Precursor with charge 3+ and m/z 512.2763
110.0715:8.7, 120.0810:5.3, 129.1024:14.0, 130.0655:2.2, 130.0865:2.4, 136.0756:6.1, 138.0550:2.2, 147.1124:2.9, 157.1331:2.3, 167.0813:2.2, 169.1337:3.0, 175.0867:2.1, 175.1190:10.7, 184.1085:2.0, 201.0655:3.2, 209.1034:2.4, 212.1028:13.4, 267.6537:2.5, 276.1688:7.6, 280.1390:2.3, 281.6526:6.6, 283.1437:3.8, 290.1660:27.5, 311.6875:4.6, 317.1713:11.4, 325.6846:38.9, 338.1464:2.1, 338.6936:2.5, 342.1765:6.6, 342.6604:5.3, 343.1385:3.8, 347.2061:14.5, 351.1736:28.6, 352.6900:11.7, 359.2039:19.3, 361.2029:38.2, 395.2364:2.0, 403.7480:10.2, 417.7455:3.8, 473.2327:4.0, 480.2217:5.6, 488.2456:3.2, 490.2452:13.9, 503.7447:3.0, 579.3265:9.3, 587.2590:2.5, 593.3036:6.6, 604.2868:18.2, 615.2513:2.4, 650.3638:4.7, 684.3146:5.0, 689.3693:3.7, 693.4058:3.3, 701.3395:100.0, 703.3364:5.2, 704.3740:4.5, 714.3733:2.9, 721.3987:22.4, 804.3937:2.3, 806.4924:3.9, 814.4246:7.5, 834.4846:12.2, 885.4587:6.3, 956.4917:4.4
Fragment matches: 701.3395 y6; 325.6846 b6++; 361.2029 b7++; 351.1736 y6++; 290.1660 b5++; 721.3987 b7; 359.2039 y3; 604.2868 y5; 490.2452 y4; 212.1028 int. PN; 834.4846 b8; 352.6900 b7-NH3++; 317.1713 b6-NH3++; 175.1190 y1; 579.3265 b5; 110.0715 H immonium; 814.4246 y7; 342.1765 y3-NH3; 281.6526 b5-NH3++; 885.4587 y8; 342.6604 y6-NH3++; 684.3146 y6-NH3; 650.3638 b6; 704.3740 b7-NH3; 956.4917 y9; 806.4924 a8; 417.7455 b8++; 693.4058 a7; 587.2590 y5-NH3; 209.1034 int. AH; 280.1390 int. AHA; 338.1464 int. EAH; 184.1085 int. PN-CO
Suggested sequence: KIEAHAAIPNMPSR [99%]
Modifications: none | Mass error: -1.0 ppm | Bond coverage: 8 of 13 | Observed mass: 1533.807 Da

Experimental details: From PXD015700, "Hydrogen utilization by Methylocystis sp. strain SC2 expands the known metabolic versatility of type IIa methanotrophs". The sample was taken from Methylocystis hydrogenophila. Recorded for this sample: strain: SC2; material: cells. The proteins were cleaved with trypsin. Measurements were performed with Q Exactive as the instrument.